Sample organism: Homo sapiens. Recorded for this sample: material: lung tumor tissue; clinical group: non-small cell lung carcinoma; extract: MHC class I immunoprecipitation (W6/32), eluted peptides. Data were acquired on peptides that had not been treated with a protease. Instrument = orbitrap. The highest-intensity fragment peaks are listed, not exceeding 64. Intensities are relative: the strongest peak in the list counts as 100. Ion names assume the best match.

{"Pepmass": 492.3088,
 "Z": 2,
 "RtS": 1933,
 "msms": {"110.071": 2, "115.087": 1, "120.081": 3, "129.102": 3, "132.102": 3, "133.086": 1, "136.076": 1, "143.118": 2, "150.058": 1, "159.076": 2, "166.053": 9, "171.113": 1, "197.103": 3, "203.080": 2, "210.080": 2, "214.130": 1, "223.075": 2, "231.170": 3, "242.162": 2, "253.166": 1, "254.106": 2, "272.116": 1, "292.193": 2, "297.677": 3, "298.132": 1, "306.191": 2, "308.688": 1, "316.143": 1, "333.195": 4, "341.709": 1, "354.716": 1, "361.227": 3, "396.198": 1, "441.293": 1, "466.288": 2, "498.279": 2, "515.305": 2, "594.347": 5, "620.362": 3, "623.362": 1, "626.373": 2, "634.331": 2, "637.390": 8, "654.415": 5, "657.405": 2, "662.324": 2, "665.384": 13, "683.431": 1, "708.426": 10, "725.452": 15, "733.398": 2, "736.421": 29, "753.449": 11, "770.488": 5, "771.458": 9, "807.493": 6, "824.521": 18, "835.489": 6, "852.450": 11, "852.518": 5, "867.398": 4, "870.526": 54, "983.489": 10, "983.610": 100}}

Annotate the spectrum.
132.10 y1
231.17 y2
657.41 y6
770.49 y7
214.13 b2
242.16 b4++
306.19 b5++
341.71 b6++
753.45 b7
852.52 b8
197.10 b2-NH3
466.29 b4-NH3
594.35 b5-NH3
297.68 b5-NH3++
665.38 b6-NH3
333.20 b6-NH3++
736.42 b7-NH3
835.49 b8-NH3
725.45 a7
824.52 a8
983.61 parent

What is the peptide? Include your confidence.
1) GRLRQAAVL, near certain, 99%